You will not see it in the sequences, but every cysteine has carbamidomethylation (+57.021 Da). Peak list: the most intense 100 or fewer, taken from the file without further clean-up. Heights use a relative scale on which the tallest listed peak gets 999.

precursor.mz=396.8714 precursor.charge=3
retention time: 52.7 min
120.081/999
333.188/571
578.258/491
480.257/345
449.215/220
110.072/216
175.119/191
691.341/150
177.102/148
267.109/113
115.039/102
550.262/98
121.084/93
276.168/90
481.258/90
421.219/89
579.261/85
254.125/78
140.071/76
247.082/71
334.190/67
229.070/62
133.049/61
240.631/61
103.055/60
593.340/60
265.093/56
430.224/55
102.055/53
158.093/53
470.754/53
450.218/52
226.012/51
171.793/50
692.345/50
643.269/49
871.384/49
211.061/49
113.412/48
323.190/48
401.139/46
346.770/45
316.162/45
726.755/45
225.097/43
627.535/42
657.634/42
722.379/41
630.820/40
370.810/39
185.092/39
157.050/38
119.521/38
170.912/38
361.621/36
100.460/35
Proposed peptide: ETVHELFGTR
P(correct): 0.99
Formula: C52H81N15O17
Theoretical neutral mass: 1187.5935 Da
Mass error: -0.9 ppm
Matched intensity: 72%
Cleavages seen: 7 of 9
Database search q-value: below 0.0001
Precursor neutral mass: 1187.592 Da
Order taken from the database: E1-V3
Assignments:
| m/z | ion |
|---|---|
| 175.119 | y1+ +R |
| 276.168 | y2+ +T |
| 333.188 | y3+ +G |
| 480.257 | y4+ +F |
| 240.631 | y4++ |
| 593.340 | y5+ +L |
| 722.379 | y6+ +E |
| 430.224 | y7++ +H |
| 158.093 | y1-NH3+ |
| 316.162 | y3-NH3+ |
| 421.219 | y7-H2O++ |
| 470.754 | y8-H2O++ |
| 449.215 | b4-H2O+ |
| 578.258 | b5-H2O+ |
| 691.341 | b6-H2O+ |
| 102.055 | a1+ |
| 267.109 | internal-HE |
| 110.072 | imm H |
| 120.081 | imm F |
| 121.084 | imm F iso1 |
| 334.190 | y3+ iso1 |
| 450.218 | b4-H2O+ iso1 |
| 481.258 | y4+ iso1 |
| 579.261 | b5-H2O+ iso1 |
| 692.345 | b6-H2O+ iso1 |

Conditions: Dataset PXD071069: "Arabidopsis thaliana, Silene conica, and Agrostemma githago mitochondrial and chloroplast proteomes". Sample details: organism: Arabidopsis thaliana; strain: Col-0; material: purified chloroplasts from rosette leaves; time: about 9 weeks after sowing; medium: potting mix, short day (10 h light); extract: PreOmics iST lysis, S-trap tryptic digest. The proteins were cleaved with trypsin. MS instrument: Q Exactive HF | fragmentation: HCD.